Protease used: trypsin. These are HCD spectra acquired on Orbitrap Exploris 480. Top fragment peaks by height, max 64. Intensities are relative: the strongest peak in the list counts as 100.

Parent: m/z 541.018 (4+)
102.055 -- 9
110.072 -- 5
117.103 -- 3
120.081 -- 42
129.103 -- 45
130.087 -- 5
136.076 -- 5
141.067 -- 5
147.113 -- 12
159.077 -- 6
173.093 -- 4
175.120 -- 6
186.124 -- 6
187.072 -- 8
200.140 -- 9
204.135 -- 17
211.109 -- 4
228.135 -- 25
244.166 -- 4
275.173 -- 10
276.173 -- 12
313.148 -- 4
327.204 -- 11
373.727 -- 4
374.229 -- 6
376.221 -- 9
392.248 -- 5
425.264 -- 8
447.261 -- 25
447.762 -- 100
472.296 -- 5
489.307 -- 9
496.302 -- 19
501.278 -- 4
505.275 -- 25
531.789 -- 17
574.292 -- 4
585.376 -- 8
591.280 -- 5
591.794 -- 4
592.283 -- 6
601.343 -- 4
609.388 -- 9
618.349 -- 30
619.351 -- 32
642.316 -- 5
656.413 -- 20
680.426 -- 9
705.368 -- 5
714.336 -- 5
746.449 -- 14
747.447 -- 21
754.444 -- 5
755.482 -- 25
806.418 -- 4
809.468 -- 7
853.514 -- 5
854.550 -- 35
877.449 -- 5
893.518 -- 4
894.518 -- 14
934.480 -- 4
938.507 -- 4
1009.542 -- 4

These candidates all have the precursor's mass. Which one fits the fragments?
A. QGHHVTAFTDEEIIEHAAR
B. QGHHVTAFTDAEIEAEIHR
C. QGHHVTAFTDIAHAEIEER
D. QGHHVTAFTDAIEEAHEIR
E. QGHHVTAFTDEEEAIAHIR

E (QGHHVTAFTDEEEAIAHIR). Matched b and y ions stand at 5 for A, 4 for B, 3 for C, 3 for D and 9 for E.

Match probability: 99%
Peak assignments:
175.120 y1
425.264 y3
496.302 y4
609.388 y5
680.426 y6
809.468 y7
938.507 y8
591.794 y10++
642.316 y11++
714.336 b7-NH3
102.055 E immonium
110.072 H immonium
120.081 F immonium
Another precursor seems to contribute: VQVVAIVTPR, 2+, precursor 541.34. Ions: b2 228.135, b3 327.204, y5 585.376, y6 656.413, y7 755.482, y8 854.550